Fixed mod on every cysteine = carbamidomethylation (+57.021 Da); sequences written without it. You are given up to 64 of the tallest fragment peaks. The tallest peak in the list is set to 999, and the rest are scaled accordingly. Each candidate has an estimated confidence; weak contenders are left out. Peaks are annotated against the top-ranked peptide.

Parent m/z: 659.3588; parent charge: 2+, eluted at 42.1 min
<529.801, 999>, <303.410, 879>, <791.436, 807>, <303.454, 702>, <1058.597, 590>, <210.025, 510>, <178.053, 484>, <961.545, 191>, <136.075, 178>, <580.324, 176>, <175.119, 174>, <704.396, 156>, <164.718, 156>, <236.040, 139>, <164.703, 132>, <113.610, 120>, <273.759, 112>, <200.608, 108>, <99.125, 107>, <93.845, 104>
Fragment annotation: 175.119 [y1] | 791.436 [y8] | 961.545 [y10] | 1058.597 [y11] | 529.801 [y11 2+] | 580.324 [y12 2+]
Possible sequences: {"SATPGISGSSAVKR": "90%"}
PTMs: none | Molecular formula: C54H96N18O20 | Mass error: -1.4 ppm | Intensity explained: 43% | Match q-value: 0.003 | Source protein: Uncharacterized protein, isoform B (Dvir\GJ21743, A0A0Q9WE91) | Protein positions: 442-455 | Protein's organism: Drosophila virilis | Measured neutral mass: 1316.703 Da | Stretches of unproven order: S1-A2, G5-I6, S7-K13

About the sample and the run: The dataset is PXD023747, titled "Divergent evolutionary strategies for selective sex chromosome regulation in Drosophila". The analysed material came from Drosophila virilis. Sample conditions: treatment: FLAG-only control pull-down; extract: anti-FLAG affinity purification, on-bead tryptic digest. Enzymatic digestion was performed using trypsin. The measurements used Q Exactive HF as the mass spectrometer and HCD for fragmentation.